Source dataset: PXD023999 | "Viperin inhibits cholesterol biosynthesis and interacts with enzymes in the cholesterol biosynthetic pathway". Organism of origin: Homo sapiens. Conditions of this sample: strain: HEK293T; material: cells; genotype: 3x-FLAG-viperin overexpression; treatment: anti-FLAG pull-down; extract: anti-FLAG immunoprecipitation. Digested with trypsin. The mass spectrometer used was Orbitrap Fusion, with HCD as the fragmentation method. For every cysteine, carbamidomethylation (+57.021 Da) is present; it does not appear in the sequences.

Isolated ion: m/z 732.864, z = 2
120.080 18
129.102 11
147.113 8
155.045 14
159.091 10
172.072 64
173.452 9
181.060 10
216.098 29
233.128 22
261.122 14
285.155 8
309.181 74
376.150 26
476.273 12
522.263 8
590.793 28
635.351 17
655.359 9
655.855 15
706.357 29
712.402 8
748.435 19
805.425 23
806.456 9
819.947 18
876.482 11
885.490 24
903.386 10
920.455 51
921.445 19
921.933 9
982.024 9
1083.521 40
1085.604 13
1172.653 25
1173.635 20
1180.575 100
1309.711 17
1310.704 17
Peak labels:
y1	147.113
y4	476.273
y6	706.357
y7	805.425
y8	920.455
y9	1083.521
y10	1180.575
y10++	590.793
b2	172.072
b3	285.155
y1-H2O	129.102
b2-NH3	155.045
internal PY-CO	233.128
internal PY	261.122
internal PYD	376.150
Proposed peptides: {"GNLPYDVTEESIK": 0.99}
Matched intensity: 51%; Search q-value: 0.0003; Protein: Eukaryotic translation initiation factor 4B (EIF4B, P23588); Residues: 101-113; Residues the ladder does not order: G1-N2, T8-E9, E10-I12